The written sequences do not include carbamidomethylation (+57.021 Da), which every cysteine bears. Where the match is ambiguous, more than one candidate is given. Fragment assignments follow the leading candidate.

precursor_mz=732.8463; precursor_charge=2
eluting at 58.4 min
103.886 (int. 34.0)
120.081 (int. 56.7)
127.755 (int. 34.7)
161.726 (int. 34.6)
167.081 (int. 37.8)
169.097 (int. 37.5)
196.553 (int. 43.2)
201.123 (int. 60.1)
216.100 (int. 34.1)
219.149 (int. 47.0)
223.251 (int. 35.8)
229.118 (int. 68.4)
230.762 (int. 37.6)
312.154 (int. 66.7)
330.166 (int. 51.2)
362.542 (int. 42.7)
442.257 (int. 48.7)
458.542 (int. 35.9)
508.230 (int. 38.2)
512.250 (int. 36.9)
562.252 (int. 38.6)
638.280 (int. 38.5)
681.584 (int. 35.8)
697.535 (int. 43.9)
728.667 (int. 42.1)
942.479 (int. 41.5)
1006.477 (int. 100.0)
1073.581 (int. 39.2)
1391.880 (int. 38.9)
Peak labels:
- a2+, 201.123
- b2+, 229.118
- b3-H2O+, 312.154
- b3+, 330.166
- y6+, 638.280
- y10+, 1006.477
First choice: DITEPASLSEAGM[+15.9949]K
Estimated confidence: 90%
Modified residues: oxidation on M13 | Elemental formula: C60H101N15O25S | Calculated mass: 1463.6814 Da | Matched intensity: 30% | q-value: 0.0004 | From protein: Glutathione S-transferase kappa (gstk1, A0A671WAQ9) | Protein positions: 133-146 | Observed mass: 1463.678 Da

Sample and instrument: Organism of origin: Sparus aurata. Conditions of this sample: material: liver; trial: overcrowding; time: 54 days. Digest: trypsin. Tandem mass spectra were obtained on Q Exactive.